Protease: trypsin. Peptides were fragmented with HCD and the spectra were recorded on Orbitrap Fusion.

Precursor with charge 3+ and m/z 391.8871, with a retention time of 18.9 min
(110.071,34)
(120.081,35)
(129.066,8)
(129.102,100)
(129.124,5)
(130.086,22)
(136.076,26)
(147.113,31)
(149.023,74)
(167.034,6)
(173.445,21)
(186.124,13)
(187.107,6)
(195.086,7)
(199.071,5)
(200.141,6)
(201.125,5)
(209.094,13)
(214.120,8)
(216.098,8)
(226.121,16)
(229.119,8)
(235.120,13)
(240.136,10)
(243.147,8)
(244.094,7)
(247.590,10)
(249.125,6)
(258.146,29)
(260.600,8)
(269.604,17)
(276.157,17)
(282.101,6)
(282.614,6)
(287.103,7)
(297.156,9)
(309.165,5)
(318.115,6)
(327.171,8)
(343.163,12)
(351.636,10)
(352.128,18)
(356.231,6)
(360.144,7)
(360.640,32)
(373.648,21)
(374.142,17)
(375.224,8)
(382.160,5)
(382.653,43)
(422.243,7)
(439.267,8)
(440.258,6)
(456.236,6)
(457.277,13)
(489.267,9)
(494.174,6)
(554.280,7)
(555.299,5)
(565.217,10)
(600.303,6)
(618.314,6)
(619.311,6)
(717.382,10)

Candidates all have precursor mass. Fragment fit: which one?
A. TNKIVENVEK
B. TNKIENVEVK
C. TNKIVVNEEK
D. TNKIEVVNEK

Candidate A. The b and y ion matches total 8 for A, 5 for B, 6 for C and 6 for D.

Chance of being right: 99%
Interpreted peaks: 129.102 = y1-H2O+, 147.113 = y1+, 258.146 = y2-H2O+, 130.086 = y1-NH3+, 276.157 = y2+, 457.277 = b4+, 343.163 = VEN internal, 717.382 = y6+, 489.267 = y4+, 327.171 = b3-NH3+, 439.267 = b4-H2O+, 216.098 = b2+, 375.224 = y3+, 600.303 = y5-H2O+, 618.314 = y5+, 356.231 = NKI internal, 199.071 = b2-NH3+